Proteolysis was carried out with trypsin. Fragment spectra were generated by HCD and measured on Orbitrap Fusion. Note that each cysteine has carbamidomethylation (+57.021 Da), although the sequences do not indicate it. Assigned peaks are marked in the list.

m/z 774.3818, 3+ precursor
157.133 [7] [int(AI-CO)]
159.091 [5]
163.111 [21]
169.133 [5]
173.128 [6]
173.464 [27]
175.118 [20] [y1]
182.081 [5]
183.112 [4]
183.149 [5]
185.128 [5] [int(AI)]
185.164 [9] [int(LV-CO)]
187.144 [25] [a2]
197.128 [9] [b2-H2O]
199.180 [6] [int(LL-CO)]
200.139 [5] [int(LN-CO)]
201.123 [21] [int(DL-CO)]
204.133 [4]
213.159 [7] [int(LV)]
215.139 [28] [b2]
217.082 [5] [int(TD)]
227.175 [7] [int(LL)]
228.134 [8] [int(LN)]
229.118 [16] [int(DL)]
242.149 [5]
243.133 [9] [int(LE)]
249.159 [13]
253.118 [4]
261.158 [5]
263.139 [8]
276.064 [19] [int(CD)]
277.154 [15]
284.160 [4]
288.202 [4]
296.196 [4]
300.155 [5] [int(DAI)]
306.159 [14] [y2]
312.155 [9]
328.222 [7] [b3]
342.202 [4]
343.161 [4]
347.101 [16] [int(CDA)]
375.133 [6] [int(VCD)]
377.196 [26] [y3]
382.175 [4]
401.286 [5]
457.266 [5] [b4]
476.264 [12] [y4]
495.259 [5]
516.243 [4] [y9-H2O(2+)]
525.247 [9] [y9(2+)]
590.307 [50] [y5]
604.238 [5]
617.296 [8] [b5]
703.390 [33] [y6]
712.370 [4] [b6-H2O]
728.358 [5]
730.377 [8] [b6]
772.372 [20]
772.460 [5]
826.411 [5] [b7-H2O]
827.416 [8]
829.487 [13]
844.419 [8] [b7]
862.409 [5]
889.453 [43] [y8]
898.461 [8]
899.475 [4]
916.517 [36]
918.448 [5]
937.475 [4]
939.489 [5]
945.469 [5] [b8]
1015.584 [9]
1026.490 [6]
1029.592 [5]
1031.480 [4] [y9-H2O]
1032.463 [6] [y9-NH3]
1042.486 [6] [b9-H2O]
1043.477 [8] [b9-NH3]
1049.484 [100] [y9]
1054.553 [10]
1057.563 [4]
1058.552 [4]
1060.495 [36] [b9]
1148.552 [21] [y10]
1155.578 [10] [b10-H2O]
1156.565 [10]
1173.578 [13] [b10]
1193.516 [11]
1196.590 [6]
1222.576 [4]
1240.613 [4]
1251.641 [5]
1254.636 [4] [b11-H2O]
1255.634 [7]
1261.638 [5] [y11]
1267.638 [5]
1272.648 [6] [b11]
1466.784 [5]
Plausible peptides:
1. TLLECLNTDLVCDAINVAMR (very strong, 99%)
PTMs: only the fixed ones; Share of listed intensity explained: 64%; Cleavages seen: 17 of 19; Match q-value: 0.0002; Precursor neutral mass: 2320.124 Da; Order not shown by the fragments: T1-L2, D13-A14